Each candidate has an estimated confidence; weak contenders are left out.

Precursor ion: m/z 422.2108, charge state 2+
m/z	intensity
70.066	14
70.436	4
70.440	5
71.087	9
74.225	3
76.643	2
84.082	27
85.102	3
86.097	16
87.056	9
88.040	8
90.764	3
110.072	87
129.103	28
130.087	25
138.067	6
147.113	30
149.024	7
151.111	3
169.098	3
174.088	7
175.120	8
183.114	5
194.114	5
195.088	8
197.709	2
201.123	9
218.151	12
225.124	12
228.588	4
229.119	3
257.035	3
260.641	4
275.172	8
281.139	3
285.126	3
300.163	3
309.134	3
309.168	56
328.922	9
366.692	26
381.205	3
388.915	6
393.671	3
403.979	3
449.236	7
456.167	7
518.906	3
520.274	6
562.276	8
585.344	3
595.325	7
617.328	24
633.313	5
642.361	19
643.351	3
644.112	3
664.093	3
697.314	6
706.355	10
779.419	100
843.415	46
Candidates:
#1 HGNM[+15.9949]LGAK, probability 99%
Molecular formula: C34H58N12O11S; Theoretical neutral mass: 842.4069 Da; Bond coverage: 7 of 7; Residues the ladder does not order: none
Peaks accounted for:
147.113 → y(1)
218.151 → y(2)
275.172 → y(3)
706.355 → y(7)
195.088 → b(2)
309.134 → b(3)
456.167 → b(4)
228.588 → b(4)^2+
285.126 → b(5)^2+
697.314 → b(7)
129.103 → y(1)-H2O
130.087 → y(1)-NH3
201.123 → y(2)-NH3
642.361 → y(7)-CH4SO
562.276 → b(6)-CH4SO
633.313 → b(7)-CH4SO
281.139 → a(3)
843.415 → precursor
84.082 → Imm-K-NH3
86.097 → Imm-L/I
87.056 → Imm-N
110.072 → Imm-H

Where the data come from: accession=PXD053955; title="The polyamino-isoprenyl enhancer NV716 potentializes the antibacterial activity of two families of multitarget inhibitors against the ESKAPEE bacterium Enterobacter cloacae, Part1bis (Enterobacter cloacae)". The specimen is from Enterobacter cloacae. Conditions of this sample: strain: ATCC 23355; material: cell lysate; extract: streptavidin enrichment of click-labelled proteins. For digestion, trypsin was used. The instrument was Q Exactive Plus. Fragments with a clear isotope pattern were recalculated as singly charged ions.